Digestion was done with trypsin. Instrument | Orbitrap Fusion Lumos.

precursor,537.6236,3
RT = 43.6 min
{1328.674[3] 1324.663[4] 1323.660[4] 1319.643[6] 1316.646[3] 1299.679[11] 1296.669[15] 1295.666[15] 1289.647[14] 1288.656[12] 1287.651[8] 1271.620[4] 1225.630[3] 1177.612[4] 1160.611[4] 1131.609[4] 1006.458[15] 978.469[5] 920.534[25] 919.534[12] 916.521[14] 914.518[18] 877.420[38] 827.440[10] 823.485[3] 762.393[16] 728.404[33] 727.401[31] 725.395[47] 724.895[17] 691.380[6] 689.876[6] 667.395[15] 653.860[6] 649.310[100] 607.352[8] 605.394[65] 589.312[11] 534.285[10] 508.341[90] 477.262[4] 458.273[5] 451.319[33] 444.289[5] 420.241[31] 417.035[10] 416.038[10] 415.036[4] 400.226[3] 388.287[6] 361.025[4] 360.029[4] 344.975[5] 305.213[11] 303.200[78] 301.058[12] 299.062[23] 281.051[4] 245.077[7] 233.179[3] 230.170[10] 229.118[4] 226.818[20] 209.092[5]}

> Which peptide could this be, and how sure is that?
1) (tmtpro)-N(deam)GGDIDEPGK(tmtpro)	very high

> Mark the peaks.
m/z 649.310: b4
m/z 508.341: y2
m/z 303.200: y3^2+
m/z 605.394: y3
m/z 877.420: b6
m/z 451.319: y1
m/z 420.241: b1
m/z 762.393: b5
m/z 1006.458: b7
m/z 305.213: tag ion
m/z 534.285: b3
m/z 245.077: DE internal
m/z 978.469: a7
m/z 229.118: DI internal
m/z 477.262: b2

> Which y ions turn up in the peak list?
y1, y2 and y3.